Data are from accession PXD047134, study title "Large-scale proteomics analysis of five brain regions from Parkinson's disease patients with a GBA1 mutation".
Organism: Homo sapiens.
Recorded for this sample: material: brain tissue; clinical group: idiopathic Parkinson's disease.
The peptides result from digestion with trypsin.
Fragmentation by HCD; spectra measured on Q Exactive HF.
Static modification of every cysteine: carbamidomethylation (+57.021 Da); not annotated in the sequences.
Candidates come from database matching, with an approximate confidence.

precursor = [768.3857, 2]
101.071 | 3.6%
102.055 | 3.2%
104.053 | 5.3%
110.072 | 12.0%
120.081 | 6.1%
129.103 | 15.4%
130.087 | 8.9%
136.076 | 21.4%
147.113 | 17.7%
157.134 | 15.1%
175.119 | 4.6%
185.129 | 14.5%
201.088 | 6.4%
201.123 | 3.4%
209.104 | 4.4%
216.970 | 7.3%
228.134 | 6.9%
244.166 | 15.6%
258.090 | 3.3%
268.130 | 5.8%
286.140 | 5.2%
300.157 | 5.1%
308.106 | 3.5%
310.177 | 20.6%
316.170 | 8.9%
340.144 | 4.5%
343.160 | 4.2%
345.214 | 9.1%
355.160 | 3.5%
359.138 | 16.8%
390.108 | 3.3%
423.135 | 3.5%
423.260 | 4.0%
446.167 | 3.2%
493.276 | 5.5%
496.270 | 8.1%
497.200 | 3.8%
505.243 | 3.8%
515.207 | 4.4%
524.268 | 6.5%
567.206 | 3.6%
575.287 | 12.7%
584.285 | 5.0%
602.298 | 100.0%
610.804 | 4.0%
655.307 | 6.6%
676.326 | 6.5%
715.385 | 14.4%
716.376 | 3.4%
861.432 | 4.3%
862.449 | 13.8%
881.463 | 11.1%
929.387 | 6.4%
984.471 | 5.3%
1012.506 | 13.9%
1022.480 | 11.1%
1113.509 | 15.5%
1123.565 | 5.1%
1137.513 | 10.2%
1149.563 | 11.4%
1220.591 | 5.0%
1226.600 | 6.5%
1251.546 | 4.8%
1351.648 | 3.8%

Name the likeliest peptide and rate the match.
- AIMAHMTVEEIYK | 0.99

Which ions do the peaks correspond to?
y10-NH3(2+) 602.298, imm Y 136.076, y2 310.177, y1 147.113, b10 1113.509, y1-H2O 129.103, a2 157.134, b2 185.129, y8 1012.506, y9(2+) 575.287, imm H 110.072, y9 1149.563, y7 881.463, b3 316.170, y1-NH3 130.087, a5 496.270, b6 655.307, b11 1226.600, b5 524.268, y11(2+) 676.326, imm M 104.053, b9 984.471, y10 1220.591, int(MAH) 340.144, int(AH) 209.104, y3 423.260, y10(2+) 610.804, y11 1351.648, int(TV) 201.123, imm E 102.055
Probable co-eluting peptide: GDLNDCFIPCTPK (2+), giving y2 244.166, b3 286.140, y3 345.214, y4 505.243, b5 515.207, y6 715.385, y7 862.449, y8 1022.480, y9 1137.513, y10 1251.546